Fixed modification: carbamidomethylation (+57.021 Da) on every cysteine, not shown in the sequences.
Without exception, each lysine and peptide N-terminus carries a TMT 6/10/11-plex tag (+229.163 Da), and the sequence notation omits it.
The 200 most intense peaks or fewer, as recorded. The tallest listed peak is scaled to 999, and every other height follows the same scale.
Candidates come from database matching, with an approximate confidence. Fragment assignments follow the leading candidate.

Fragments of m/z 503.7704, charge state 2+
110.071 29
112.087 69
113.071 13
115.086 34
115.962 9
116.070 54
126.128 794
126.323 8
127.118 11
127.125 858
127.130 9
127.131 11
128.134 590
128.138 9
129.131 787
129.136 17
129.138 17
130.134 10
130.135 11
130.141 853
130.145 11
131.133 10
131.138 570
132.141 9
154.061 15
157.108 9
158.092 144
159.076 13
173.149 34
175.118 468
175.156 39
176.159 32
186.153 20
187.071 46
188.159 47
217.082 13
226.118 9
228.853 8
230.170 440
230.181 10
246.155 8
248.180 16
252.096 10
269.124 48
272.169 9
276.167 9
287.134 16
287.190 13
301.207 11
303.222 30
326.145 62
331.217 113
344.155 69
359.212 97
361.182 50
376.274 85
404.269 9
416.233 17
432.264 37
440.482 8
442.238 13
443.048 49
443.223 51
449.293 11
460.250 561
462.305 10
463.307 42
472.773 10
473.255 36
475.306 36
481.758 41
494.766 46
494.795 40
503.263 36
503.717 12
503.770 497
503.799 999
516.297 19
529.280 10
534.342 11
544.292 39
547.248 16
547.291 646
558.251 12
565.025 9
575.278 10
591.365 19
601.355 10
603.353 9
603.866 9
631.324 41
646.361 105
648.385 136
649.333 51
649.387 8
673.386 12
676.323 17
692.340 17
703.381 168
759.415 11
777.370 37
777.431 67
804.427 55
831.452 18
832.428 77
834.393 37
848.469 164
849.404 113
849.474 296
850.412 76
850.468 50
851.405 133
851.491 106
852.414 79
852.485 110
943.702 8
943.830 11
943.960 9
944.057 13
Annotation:
175.118 y1 +R
361.182 y3 +GE
460.250 y4 +V
575.278 y5 +D
676.323 y6 +T
331.217 b1 +T
432.264 b2 +T
547.291 b3 +D
646.361 b4 +V
703.381 b5 +G
832.428 b6 +E
157.108 y1-H2O
158.092 y1-NH3
287.134 y2-NH3
344.155 y3-NH3
442.238 y4-H2O
443.223 y4-NH3
558.251 y5-NH3
529.280 b3-H2O
303.222 a1
404.269 a2
804.427 a6
494.766 p-H2O^2
503.770 p^2
159.076 internal GE-CO
187.071 internal GE
217.082 internal TD
112.087 imm. R-NH3
230.170 tag ion
126.128 reporter ion
127.125 reporter ion
127.130 reporter ion
127.131 reporter ion
128.134 reporter ion
128.138 reporter ion
129.131 reporter ion
129.136 reporter ion
129.138 reporter ion
130.134 reporter ion
130.135 reporter ion
130.141 reporter ion
130.145 reporter ion
131.133 reporter ion
131.138 reporter ion
132.141 reporter ion M+1
Proposed peptides:
1) TTDVGER (prob. 0.99)
Modified residues: only the fixed ones
Formula: C38[13C]4H72N11[15N]O16
Theoretical neutral mass: 1005.5294 Da
Precursor mass error: -3.1 ppm
Intensity explained: 69%
Backbone bonds with an ion: 6 of 6
From protein: Uncharacterized protein (CHLRE_03g168000v5, A0A2K3DWV8)
Protein positions: 188-194
Protein's organism: Chlamydomonas reinhardtii
Measured neutral mass: 1005.526 Da

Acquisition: Organism of origin: Chlamydomonas reinhardtii. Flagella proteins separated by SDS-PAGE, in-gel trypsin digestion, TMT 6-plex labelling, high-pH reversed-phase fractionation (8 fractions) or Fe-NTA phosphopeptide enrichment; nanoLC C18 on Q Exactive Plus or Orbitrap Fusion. Sample conditions: method: TMT 6-plex, Q Exactive Plus. The digesting enzyme was trypsin. Note that fragmentation was by HCD.